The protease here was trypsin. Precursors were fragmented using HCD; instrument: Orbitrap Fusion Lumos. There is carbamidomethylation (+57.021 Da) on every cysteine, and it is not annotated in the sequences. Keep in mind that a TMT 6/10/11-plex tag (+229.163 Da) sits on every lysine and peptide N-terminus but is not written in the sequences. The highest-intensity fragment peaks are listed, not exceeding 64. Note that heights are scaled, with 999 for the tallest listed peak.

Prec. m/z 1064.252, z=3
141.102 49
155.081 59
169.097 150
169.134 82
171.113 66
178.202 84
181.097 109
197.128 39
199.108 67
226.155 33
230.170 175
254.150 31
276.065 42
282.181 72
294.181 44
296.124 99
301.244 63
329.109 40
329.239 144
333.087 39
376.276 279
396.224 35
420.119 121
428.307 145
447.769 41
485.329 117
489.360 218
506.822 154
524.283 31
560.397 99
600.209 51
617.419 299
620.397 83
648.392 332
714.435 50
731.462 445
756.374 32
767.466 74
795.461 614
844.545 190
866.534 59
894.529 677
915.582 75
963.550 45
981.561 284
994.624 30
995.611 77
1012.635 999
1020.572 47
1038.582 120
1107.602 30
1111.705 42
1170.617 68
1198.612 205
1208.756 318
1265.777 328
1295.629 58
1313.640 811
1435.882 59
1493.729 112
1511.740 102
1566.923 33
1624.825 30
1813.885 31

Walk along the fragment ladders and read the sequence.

The precursor m/z of 1064.252 at charge 3+ translates to a neutral mass of 3189.734 Da.

Series: y; read from: C-terminus; start: water plus a proton (19.018):
y1 376.276: +357.258 = K(+229.16)
y2 489.360: +113.084 = L/I
y3 560.397: +71.037 = A
y4 617.419: +57.022 = G
y5 731.462: +114.043 = N
y6 844.545: +113.083 = L/I
y7 915.582: +71.037 = A
y8 1012.635: +97.053 = P
y9 1111.705: +99.070 = V
y10 1208.756: +97.051 = P
y11 1265.777: +57.021 = G
y13 1435.882: +170.105 = a gap (could be A + V, or G + L/I, in either order)
y14 1566.923: +131.041 = M
From the last y ion up to MH+: 1623.82 = an open gap

The b ladder begins at 1.007 (a proton) and is read from the N-terminus:
b1 329.239: +328.232 = V with the terminal +229.16
b2 428.307: +99.068 = V
b3 485.329: +57.022 = G
b4 648.392: +163.063 = Y
b5 795.461: +147.069 = F
b6 894.529: +99.068 = V
b7 981.561: +87.032 = S
b8 1038.582: +57.021 = G
b9 1198.612: +160.030 = C(+57.02)
b10 1313.640: +115.028 = D
b12 1511.740: +198.100 = a gap (could be P + T, in either order)
b13 1624.825: +113.085 = L/I

Partial sequence: VVGYFVSGCD<gap 198.100>LM<gap 170.105>GPVPALNGALK. L is written for L/I.

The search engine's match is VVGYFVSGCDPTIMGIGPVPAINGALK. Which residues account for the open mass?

PT weighs 198.100, for the gap of 198.100.
GI weighs 170.106, for the gap of 170.105.
Its calculated mass is 3189.734 Da, and the precursor gives 3189.734.

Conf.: high, 99%
Fragment annotation:
* 376.276 = y1
* 489.360 = y2
* 560.397 = y3
* 617.419 = y4
* 731.462 = y5
* 844.545 = y6
* 915.582 = y7
* 1012.635 = y8
* 506.822 = y8²⁺
* 1111.705 = y9
* 1208.756 = y10
* 1265.777 = y11
* 1435.882 = y13
* 1566.923 = y14
* 329.239 = b1
* 428.307 = b2
* 485.329 = b3
* 648.392 = b4
* 795.461 = b5
* 894.529 = b6
* 981.561 = b7
* 1038.582 = b8
* 1198.612 = b9
* 1313.640 = b10
* 1511.740 = b12
* 1624.825 = b13
* 714.435 = y5-NH3
* 995.611 = y8-NH3
* 963.550 = b7-H2O
* 1020.572 = b8-H2O
* 1295.629 = b10-H2O
* 1493.729 = b12-H2O
* 301.244 = a1
* 620.397 = a4
* 767.466 = a5
* 866.534 = a6
* 1170.617 = a9
* 141.102 = int PA-CO
* 155.081 = int GP
* 169.097 = int PA
* 169.134 = int PV-CO
* 171.113 = int GI
* 181.097 = int PT-H2O
* 197.128 = int PV
* 199.108 = int PT
* 254.150 = int GPV
* 276.065 = int CD
* 282.181 = int PAI
* 294.181 = int PVP
* 333.087 = int GCD
* 396.224 = int PAIN
* 420.119 = int SGCD
* 524.283 = int PAINGA
* 230.170 = intact tag